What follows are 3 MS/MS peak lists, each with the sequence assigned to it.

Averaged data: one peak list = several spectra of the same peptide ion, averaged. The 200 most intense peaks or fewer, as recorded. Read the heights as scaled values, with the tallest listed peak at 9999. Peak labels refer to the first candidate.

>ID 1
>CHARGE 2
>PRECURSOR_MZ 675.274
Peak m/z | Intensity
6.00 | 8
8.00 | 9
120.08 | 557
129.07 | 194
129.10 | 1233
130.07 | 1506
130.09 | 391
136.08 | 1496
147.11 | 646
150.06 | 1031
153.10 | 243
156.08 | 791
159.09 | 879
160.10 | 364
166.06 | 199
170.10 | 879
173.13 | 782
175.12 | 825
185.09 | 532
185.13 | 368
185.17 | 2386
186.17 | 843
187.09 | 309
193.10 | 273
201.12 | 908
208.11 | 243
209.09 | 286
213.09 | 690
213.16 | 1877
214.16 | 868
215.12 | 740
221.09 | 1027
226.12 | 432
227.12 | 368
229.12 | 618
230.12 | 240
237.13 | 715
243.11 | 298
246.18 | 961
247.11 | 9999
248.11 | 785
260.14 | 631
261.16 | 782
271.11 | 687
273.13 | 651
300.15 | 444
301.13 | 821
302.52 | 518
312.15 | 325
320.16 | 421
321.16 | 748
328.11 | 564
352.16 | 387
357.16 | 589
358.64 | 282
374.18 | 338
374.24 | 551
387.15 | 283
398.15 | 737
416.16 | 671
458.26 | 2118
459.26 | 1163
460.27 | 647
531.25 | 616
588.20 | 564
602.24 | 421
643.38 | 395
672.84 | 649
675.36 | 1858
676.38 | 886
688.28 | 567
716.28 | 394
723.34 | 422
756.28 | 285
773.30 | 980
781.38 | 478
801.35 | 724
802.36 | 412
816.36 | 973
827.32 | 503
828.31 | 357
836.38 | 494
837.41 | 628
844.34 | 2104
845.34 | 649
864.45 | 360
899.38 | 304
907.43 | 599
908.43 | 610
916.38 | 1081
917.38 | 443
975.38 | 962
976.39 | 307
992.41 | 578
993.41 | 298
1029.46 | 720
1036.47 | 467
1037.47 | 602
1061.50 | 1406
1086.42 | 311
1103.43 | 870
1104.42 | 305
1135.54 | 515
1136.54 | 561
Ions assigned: 247.11: y2; 844.34: b7; 136.08: Imm-Y; 150.06: y1; 773.30: b6; 975.38: b8; 159.09: Imm-W; 1103.43: b9; 301.13: b2; 248.11: y2 isotope; 398.15: b3-H2O; 416.16: b3; 273.13: a2; 845.34: b7 isotope; 357.16: y3-H2O; 688.28: a5; 827.32: b7-NH3; 602.24: b4; 716.28: b5; 1086.42: b9-NH3; 976.39: b8 isotope; 1104.42: b9 isotope; 243.11: internal NGA; 756.28: b6-NH3; 387.15: b6++; 358.64: b5++
Candidate: HYDWNGAMQPM [0.99]
Modified residues: none | Calculated mass: 1348.5329 Da

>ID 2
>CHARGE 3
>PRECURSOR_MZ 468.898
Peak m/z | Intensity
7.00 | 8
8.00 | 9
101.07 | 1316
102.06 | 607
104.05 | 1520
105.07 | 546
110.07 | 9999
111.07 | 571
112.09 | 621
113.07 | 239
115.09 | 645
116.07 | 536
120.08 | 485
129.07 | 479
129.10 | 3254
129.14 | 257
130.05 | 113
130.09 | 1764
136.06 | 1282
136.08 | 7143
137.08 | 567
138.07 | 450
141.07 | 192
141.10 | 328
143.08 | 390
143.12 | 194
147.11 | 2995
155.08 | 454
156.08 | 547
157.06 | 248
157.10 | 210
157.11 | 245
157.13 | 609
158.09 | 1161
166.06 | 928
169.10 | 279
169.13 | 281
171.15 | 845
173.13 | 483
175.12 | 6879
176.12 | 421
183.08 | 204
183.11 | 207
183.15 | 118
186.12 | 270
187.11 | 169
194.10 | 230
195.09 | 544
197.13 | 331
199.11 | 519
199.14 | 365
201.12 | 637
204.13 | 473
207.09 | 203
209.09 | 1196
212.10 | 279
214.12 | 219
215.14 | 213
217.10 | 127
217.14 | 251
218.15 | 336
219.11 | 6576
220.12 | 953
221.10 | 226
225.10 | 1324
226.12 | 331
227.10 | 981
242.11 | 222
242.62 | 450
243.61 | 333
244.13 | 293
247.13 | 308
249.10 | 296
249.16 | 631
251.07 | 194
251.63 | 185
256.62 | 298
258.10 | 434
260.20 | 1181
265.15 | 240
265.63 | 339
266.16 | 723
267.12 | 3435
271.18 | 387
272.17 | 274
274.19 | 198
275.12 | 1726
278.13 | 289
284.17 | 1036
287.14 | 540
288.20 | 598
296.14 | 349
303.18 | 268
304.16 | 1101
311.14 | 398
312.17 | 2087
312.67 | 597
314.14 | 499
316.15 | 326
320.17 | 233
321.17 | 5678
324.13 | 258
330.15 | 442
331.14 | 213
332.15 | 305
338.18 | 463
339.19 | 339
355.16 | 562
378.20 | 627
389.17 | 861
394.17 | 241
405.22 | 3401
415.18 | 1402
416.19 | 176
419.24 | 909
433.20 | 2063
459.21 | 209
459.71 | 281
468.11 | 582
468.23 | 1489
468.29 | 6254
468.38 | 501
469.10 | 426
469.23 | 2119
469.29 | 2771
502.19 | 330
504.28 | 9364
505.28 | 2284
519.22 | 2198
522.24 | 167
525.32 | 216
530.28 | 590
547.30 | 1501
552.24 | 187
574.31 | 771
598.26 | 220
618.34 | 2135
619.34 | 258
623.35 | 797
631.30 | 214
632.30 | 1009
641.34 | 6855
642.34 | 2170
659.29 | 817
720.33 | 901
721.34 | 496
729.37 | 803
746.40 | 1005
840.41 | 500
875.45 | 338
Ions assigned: 110.07: Imm-H; 175.12: y1; 618.34: y5; 433.20: b4; 275.12: b2; 104.05: Imm-M; 547.30: y4; 415.18: b4-H2O; 101.07: Imm-Q; 158.09: y1-NH3; 746.40: y6; 419.24: y3; 659.29: b6; 729.37: y6-NH3; 112.09: Imm-R-NH3; 102.06: Imm-E; 288.20: y2; 530.28: y4-NH3; 111.07: Imm-H isotope; 355.16: internal PEQ; 314.14: b3-H2O; 138.07: b2++; 330.15: b6++; 176.12: y1 isotope; 271.18: y2-NH3; 296.14: internal HGT; 265.63: b5++; 875.45: y7; 247.13: a2; 332.15: b3; 256.62: b5-H2O++; 278.13: internal HGT-H2O; 619.34: y5 isotope; 157.11: y1-H2O; 631.30: a6; 331.14: internal AQM; 416.19: b4-H2O isotope; 217.10: b4++
Candidate: HHGTPEQAQMIR [0.99]
Modified residues: none | Calculated mass: 1403.6728 Da

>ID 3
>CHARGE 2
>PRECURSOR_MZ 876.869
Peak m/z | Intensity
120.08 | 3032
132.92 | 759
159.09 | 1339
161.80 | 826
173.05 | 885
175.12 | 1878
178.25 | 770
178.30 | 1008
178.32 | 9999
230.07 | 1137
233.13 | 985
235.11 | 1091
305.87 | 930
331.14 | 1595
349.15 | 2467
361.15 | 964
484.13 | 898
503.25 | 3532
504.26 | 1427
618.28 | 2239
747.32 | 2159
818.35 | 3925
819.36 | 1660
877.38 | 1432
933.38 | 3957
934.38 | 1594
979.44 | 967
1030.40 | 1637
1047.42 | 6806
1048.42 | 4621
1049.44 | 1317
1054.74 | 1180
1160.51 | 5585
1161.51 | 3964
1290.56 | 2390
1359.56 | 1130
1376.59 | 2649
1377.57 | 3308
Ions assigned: 1047.42: y9; 1160.51: y10; 1048.42: y9 isotope; 1161.51: y10 isotope; 933.38: y8; 818.35: y7; 503.25: y4; 1377.57: y12 isotope; 120.08: Imm-F; 1376.59: y12; 618.28: y5; 747.32: y6; 175.12: y1; 819.36: y7 isotope; 1030.40: y9-NH3; 934.38: y8 isotope; 504.26: y4 isotope; 1049.44: y9 2nd isotope; 230.07: b3; 1359.56: y12-NH3; 235.11: internal FS; 173.05: b2
Candidate: GN(+0.98)GFSELNDAEDQAER [0.99]
Modified residues: deamidation on N2 | Calculated mass: 1751.7235 Da

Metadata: The sample was taken from Escherichia coli. Precursors were fragmented using HCD.